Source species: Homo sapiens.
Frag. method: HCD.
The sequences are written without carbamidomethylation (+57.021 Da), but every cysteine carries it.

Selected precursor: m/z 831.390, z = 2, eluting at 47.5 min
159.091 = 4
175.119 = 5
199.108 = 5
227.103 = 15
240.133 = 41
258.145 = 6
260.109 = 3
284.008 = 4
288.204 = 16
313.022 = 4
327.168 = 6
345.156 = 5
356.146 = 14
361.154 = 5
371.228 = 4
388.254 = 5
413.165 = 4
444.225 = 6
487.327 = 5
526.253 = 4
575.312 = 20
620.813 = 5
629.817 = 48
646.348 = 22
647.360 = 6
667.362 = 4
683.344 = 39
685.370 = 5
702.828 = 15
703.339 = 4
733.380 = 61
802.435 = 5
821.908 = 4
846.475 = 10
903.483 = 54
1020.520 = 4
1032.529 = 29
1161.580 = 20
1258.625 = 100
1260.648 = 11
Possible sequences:
1) [+43.0058]-SICPEEGISAGTELR: very high
Modified residues: carbamylation on the N-terminus
Share of listed intensity explained: 76%
Protein match: Matrilin-4 (MATN4, O95460)
Position in protein: 564-578
Residues whose order the peaks leave open: S1-C3, G11-E13
Fragment assignments: 1258.625 [y12], 733.380 [y7], 903.483 [y9], 629.817 [y12++], 240.133 [internal GIS-H2O], 1032.529 [y10], 646.348 [y6], 1161.580 [y11], 575.312 [y5], 288.204 [y2], 227.103 [internal PE], 356.146 [internal PEE], 846.475 [y8], 258.145 [internal GIS], 620.813 [y12-H2O++], 199.108 [internal PE-CO], 175.119 [y1], 413.165 [internal PEEG], 526.253 [internal PEEGI]